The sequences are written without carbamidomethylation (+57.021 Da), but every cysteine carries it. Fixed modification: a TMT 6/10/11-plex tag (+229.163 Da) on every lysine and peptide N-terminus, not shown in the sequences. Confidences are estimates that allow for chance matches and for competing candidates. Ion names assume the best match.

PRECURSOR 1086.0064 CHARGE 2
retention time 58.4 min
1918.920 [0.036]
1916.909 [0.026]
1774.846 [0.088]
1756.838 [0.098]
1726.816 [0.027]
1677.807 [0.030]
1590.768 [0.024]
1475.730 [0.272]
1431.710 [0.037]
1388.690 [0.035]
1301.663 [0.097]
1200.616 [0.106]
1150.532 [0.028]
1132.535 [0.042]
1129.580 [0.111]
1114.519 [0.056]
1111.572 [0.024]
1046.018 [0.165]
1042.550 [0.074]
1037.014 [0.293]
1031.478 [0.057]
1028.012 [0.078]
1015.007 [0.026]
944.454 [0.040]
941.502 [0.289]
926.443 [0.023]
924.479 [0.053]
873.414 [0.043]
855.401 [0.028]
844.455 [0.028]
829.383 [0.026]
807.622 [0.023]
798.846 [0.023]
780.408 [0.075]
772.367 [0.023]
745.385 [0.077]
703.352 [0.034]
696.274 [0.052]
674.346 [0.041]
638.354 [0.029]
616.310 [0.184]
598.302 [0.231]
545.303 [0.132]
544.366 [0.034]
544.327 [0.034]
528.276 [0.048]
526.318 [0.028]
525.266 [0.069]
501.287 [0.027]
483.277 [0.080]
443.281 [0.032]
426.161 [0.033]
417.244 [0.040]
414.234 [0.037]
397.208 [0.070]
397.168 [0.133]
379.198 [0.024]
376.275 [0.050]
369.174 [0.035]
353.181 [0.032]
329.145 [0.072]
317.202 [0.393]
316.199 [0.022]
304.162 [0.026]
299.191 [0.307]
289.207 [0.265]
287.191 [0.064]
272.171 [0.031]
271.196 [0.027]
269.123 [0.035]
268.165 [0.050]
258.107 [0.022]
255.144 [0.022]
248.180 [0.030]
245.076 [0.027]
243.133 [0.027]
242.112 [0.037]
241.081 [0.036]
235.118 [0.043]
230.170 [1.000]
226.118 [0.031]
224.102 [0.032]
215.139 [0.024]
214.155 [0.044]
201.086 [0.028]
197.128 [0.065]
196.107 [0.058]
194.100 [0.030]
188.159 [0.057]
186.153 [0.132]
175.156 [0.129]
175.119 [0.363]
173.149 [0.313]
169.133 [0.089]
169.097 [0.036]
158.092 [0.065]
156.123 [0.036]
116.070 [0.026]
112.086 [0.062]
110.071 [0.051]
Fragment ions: [(175.119, "y(1) +R"), (304.162, "y(2) +E"), (417.244, "y(3) +I"), (545.303, "y(4) +Q"), (674.346, "y(5) +E"), (745.385, "y(6) +A"), (844.455, "y(7) +V"), (941.502, "y(8) +P"), (1042.550, "y(9) +T"), (1129.580, "y(10) +S"), (1200.616, "y(11) +A"), (1301.663, "y(12) +T"), (1388.690, "y(13) +S"), (1475.730, "y(14) +S"), (1590.768, "y(15) +D"), (1677.807, "y(16) +S"), (1774.846, "y(17) +P"), (397.168, "b(1) +S[Phospho]"), (696.274, "b(4) +PSD"), (158.092, "y(1)-NH3"), (528.276, "y(4)-NH3"), (924.479, "y(8)-NH3"), (1111.572, "y(10)-H2O"), (1756.838, "y(17)-H2O"), (483.277, "b(3)-H3PO4"), (598.302, "b(4)-H3PO4"), (772.367, "b(6)-H3PO4"), (873.414, "b(7)-H3PO4"), (944.454, "b(8)-H3PO4"), (1031.478, "b(9)-H3PO4"), (1132.535, "b(10)-H3PO4"), (369.174, "a(1)"), (1037.014, "parent-H3PO4 2+"), (268.165, "int. PVA"), (329.145, "int. AEQ"), (397.208, "int. PVAE"), (525.266, "int. PVAEQ"), (638.354, "int. PVAEQI"), (112.086, "immonium R-NH3"), (230.170, "tag ion")]
Interpretation: S[Phospho]PSDSSTASTPVAEQIER
Confidence: very strong
Runners-up: none found
PTMs: phosphorylation on S1 | Formula: C83[13C]4H145N23[15N]O38P | Monoisotopic mass: 2169.9994 Da | Mass error: -0.5 ppm | Intensity explained: 54% | Cleavages seen: 17 of 17 | Protein match: Drebrin (DBN1, Q16643) | Measured neutral mass: 2169.998 Da | Residues the ladder does not order: none

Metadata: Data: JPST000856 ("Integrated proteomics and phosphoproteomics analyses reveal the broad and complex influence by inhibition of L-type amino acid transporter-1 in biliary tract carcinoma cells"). Sample origin: Homo sapiens. Sample details: strain: KKU-055; material: biliary tract cancer cells; extract: IMAC phosphopeptide enrichment. Proteolytic enzyme: trypsin. The spectra were recorded on Q Exactive.